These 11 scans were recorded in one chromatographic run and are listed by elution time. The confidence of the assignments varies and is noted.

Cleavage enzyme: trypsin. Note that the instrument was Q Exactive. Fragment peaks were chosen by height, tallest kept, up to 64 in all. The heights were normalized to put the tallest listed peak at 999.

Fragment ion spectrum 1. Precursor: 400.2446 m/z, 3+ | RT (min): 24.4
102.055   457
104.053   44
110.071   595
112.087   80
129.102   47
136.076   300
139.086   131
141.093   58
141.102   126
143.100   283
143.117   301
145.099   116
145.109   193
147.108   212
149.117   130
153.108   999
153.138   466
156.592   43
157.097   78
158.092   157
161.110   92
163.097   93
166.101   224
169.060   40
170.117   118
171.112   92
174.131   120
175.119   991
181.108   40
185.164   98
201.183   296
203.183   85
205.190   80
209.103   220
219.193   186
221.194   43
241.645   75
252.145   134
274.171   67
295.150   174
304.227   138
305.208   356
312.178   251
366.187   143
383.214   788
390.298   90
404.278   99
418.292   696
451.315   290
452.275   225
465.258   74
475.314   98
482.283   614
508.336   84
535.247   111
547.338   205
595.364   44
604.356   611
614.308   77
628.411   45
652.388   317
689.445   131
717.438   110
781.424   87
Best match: [iTRAQ8plex]-LEGLVAHR, probability 99%
Calculated mass: 1197.7137 Da | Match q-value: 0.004 | Specificity: one end was not made by the enzyme
Assigned peaks: 175.119 is y1+, 312.178 is y2+, 156.592 is y2++, 383.214 is y3+, 482.283 is y4+, 241.645 is y4++, 595.364 is y5+, 652.388 is y6+, 781.424 is y7+, 418.292 is b1+, 547.338 is b2+, 604.356 is b3+, 717.438 is b4+, 158.092 is y1-NH3+, 295.150 is y2-NH3+, 366.187 is y3-NH3+, 465.258 is y4-NH3+, 390.298 is a1+, 689.445 is a4+, 143.117 is int. GL-CO, 171.112 is int. GL, 181.108 is int. AH-CO, 209.103 is int. AH, 102.055 is Imm-E, 110.071 is Imm-H, 112.087 is Imm-R-NH3

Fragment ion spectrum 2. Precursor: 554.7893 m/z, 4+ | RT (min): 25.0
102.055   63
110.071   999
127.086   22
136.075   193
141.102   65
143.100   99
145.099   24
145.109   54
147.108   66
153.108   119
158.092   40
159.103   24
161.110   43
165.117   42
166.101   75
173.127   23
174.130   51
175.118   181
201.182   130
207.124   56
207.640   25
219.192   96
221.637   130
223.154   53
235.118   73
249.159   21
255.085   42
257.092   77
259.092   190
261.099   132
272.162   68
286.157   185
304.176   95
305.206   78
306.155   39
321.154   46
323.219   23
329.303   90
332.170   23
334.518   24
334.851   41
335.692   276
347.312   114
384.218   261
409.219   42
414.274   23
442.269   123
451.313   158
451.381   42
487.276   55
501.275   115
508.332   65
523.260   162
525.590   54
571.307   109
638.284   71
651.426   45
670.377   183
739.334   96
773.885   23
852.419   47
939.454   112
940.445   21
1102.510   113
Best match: [iTRAQ8plex]-HEVPPHVYAVTEGAYRS, probability 40%
Assigned peaks: 773.885 is y14++, 442.269 is b1+, 221.637 is b1++, 571.307 is b2+, 286.157 is b2++, 670.377 is b3+, 335.692 is b3++, 384.218 is b4++, 501.275 is b6++, 334.518 is b6+++, 414.274 is a1+, 207.124 is int. PH-CO, 235.118 is int. PH, 332.170 is int. PPH, 102.055 is Imm-E, 110.071 is Imm-H, 136.075 is Imm-Y

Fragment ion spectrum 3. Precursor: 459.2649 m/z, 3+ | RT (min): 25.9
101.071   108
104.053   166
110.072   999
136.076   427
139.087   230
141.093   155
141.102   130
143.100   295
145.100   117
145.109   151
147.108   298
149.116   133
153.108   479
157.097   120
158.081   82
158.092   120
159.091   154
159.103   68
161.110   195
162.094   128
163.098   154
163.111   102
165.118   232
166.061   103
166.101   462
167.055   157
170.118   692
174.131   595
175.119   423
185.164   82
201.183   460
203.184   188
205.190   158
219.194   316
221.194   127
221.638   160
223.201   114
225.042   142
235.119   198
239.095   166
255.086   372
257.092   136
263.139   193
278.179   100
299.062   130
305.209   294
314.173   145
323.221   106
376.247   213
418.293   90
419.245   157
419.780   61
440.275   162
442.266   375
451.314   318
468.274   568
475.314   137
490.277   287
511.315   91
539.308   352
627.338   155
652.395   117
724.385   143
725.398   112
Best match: [iTRAQ8plex]-YALPHAIMR, probability 99%
Calculated mass: 1374.7749 Da | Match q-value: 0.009 | Specificity: one end was not made by the enzyme
Assigned peaks: 175.119 is y1+, 419.245 is y3+, 490.277 is y4+, 627.338 is y5+, 314.173 is y5++, 724.385 is y6+, 468.274 is b1+, 539.308 is b2+, 652.395 is b3+, 158.092 is y1-NH3+, 440.275 is a1+, 511.315 is a2+, 104.053 is Imm-M, 110.072 is Imm-H, 136.076 is Imm-Y, 305.209 is intact tag

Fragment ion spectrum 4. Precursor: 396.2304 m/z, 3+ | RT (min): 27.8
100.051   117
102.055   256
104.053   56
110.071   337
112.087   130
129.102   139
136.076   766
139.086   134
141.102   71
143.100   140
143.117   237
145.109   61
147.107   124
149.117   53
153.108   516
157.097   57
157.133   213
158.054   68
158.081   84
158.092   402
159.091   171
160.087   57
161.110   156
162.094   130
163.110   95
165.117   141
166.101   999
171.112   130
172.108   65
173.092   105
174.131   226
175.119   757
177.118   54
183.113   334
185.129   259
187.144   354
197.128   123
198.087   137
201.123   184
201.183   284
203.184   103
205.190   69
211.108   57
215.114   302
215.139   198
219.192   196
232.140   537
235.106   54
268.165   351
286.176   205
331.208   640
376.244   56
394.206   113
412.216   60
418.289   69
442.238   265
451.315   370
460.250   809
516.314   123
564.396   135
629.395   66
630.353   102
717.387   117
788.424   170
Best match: IATLASGLEVGR, probability 99%
Calculated mass: 1185.6717 Da | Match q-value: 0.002
Assigned peaks: 175.119 is y1+, 232.140 is y2+, 331.208 is y3+, 460.250 is y4+, 630.353 is y6+, 717.387 is y7+, 788.424 is y8+, 185.129 is b2+, 286.176 is b3+, 158.092 is y1-NH3+, 215.114 is y2-NH3+, 442.238 is y4-H2O+, 268.165 is b3-H2O+, 157.133 is a2+, 102.055 is Imm-E, 112.087 is Imm-R-NH3

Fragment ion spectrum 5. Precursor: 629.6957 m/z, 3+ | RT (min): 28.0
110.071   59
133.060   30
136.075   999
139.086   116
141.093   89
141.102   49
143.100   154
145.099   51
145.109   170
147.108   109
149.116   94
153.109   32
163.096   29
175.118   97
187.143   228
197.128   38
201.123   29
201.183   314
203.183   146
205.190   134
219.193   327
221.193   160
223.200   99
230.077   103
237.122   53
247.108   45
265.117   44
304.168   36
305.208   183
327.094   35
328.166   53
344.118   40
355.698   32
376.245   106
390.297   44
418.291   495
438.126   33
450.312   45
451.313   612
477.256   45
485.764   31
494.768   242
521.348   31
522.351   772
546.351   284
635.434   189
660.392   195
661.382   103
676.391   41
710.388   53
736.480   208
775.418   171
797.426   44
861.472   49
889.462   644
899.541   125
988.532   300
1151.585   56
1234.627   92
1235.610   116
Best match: [iTRAQ8plex]-LQNN[Deamidated]NVYTIAK[iTRAQ8plex], probability 85%; alternatively [iTRAQ8plex]-LQN[Deamidated]NNVYTIAK[iTRAQ8plex], probability 15%
Calculated mass: 1886.0723 Da | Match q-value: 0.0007
Assigned peaks under the best match: 451.313 is y1+, 522.351 is y2+, 635.434 is y3+, 736.480 is y4+, 899.541 is y5+, 418.291 is b1+, 546.351 is b2+, 660.392 is b3+, 775.418 is b4+, 889.462 is b5+, 988.532 is b6+, 1151.585 is b7+, 1234.627 is b8-H2O+, 1235.610 is b8-NH3+, 390.297 is a1+, 230.077 is int. NN[Deamidated], 237.122 is int. YT-CO, 247.108 is int. YT-H2O, 265.117 is int. YT, 344.118 is int. NN[Deamidated]N, 136.075 is Imm-Y, 305.208 is intact tag

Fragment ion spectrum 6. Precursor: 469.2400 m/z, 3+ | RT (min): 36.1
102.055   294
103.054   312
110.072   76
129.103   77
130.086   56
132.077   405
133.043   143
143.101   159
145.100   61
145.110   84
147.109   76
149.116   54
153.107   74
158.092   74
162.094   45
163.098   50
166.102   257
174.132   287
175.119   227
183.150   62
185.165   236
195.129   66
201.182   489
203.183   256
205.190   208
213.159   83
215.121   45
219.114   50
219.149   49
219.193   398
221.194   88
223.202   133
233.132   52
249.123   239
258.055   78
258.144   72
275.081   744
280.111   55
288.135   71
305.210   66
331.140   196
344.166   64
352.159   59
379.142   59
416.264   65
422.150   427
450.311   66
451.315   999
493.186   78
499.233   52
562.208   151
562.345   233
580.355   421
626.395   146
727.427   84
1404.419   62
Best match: NC[Carbamidomethyl]FASVFEK[iTRAQ8plex], probability 99%
Calculated mass: 1404.7014 Da | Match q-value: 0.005
Assigned peaks: 451.315 is y1+, 580.355 is y2+, 727.427 is y3+, 275.081 is b2+, 422.150 is b3+, 493.186 is b4+, 562.345 is y2-H2O+, 258.055 is b2-NH3+, 562.208 is b5-H2O+, 258.144 is int. ASV, 379.142 is int. C[Carbamidomethyl]FA, 102.055 is Imm-E, 133.043 is Imm-C(cam), 305.210 is intact tag

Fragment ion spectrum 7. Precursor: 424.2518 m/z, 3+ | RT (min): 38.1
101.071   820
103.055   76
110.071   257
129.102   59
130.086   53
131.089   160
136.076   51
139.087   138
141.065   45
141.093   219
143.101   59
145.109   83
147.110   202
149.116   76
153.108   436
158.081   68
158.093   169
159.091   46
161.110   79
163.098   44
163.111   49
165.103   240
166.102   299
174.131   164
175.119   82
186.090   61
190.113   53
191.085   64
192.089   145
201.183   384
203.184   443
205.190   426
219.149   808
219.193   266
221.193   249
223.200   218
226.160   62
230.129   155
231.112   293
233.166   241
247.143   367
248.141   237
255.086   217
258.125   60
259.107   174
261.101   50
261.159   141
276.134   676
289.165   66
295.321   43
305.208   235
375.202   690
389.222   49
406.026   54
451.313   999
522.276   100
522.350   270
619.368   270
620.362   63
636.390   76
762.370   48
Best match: VFQFLNAK[iTRAQ8plex], probability 99%
Calculated mass: 1269.7388 Da | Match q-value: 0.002
Assigned peaks: 451.313 is y1+, 226.160 is y1++, 522.350 is y2+, 636.390 is y3+, 247.143 is b2+, 375.202 is b3+, 522.276 is b4+, 619.368 is y3-NH3+, 219.149 is a2+, 101.071 is Imm-Q, 305.208 is intact tag

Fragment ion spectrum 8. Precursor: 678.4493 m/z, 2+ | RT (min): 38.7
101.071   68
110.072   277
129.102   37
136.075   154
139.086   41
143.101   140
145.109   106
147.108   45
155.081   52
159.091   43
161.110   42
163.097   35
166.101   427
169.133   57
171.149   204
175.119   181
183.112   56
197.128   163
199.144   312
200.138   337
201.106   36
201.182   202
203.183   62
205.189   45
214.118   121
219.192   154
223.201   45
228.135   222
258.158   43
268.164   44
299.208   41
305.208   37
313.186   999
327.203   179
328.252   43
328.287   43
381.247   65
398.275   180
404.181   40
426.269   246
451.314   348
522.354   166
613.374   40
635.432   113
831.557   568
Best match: VVNIVPVIAK[iTRAQ8plex], probability 99%
Calculated mass: 1354.8855 Da | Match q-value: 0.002
Assigned peaks: 451.314 is y1+, 522.354 is y2+, 635.432 is y3+, 831.557 is y5+, 199.144 is b2+, 313.186 is b3+, 426.269 is b4+, 171.149 is a2+, 398.275 is a4+, 169.133 is int. VP-CO, 197.128 is int. VP, 200.138 is int. NI-CO, 214.118 is int. VN, 228.135 is int. NI, 327.203 is int. VNI, 381.247 is int. PVIA

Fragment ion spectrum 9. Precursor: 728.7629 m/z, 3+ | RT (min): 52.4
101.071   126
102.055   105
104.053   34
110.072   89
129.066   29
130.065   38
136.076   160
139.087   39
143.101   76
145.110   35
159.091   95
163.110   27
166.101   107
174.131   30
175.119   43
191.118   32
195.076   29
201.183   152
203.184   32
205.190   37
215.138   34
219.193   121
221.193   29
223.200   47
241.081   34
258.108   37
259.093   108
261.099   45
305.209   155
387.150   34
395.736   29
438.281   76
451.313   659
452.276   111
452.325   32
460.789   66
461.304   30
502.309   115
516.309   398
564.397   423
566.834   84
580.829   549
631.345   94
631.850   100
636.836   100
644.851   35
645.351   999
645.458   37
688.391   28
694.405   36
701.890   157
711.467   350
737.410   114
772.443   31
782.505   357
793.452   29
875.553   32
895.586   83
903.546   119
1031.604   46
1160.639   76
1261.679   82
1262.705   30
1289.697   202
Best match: [iTRAQ8plex]-K[Acetyl]VESLQEEIAFLK[iTRAQ8plex], probability 65%
Assigned peaks: 451.313 is y1+, 564.397 is y2+, 711.467 is y3+, 782.505 is y4+, 895.586 is y5+, 395.736 is b4++, 903.546 is b5+, 452.276 is b5++, 1031.604 is b6+, 516.309 is b6++, 1160.639 is b7+, 580.829 is b7++, 1289.697 is b8+, 645.351 is b8++, 701.890 is b9++, 737.410 is b10++, 772.443 is b4-H2O+, 636.836 is b8-NH3++, 875.553 is a5+, 241.081 is int. EE-H2O, 258.108 is int. QE, 259.093 is int. EE, 387.150 is int. QEE, 101.071 is Imm-Q, 102.055 is Imm-E

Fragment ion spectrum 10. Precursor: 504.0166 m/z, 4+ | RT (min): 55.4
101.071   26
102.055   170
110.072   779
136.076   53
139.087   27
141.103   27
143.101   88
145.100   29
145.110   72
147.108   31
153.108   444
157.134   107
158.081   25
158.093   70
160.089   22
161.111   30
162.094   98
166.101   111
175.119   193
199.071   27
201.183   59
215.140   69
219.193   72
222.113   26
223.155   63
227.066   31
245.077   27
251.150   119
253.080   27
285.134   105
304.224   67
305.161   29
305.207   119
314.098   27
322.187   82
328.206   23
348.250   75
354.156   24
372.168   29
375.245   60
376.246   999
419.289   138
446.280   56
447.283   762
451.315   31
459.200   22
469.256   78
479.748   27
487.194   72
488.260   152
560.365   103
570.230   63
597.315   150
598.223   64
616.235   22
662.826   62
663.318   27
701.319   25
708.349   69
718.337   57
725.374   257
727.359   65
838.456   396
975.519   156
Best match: [iTRAQ8plex]-AQ[Deamidated]LADSFHLQQFFR, probability 85%; alternatively [iTRAQ8plex]-AQLADSFHLQQFFR as its M+1 isotope, probability 5%
Calculated mass: 2012.0423 Da
Assigned peaks under the best match: 175.119 is y1+, 322.187 is y2+, 469.256 is y3+, 597.315 is y4+, 725.374 is y5+, 838.456 is y6+, 975.519 is y7+, 488.260 is y7++, 662.826 is y10++, 376.246 is b1+, 158.093 is y1-NH3+, 305.161 is y2-NH3+, 708.349 is y5-NH3+, 479.748 is y7-NH3++, 348.250 is a1+, 223.155 is int. HL-CO, 251.150 is int. HL, 285.134 is int. FH, 354.156 is int. SFH-H2O, 372.168 is int. SFH, 487.194 is int. DSFH, 101.071 is Imm-Q, 110.072 is Imm-H

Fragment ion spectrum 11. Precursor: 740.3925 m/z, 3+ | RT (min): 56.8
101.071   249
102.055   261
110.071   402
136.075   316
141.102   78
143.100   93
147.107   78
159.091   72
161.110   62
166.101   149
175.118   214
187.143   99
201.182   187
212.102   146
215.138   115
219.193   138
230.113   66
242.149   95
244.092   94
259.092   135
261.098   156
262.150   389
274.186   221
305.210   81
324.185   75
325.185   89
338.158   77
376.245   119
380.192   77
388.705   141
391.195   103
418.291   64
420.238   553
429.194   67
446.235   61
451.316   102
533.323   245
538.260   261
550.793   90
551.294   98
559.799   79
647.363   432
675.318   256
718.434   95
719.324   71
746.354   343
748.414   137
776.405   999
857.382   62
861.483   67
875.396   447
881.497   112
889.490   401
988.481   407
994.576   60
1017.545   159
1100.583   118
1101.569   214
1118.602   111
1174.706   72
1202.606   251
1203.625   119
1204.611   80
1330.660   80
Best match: [iTRAQ8plex]-DLNELQALIEAHFENR as its M+3 isotope, probability 75%
Assigned peaks: 175.118 is y1+, 420.238 is b1+, 533.323 is b2+, 647.363 is b3+, 776.405 is b4+, 889.490 is b5+, 1017.545 is b6+, 748.414 is a4+, 101.071 is Imm-Q, 102.055 is Imm-E, 110.071 is Imm-H, 305.210 is intact tag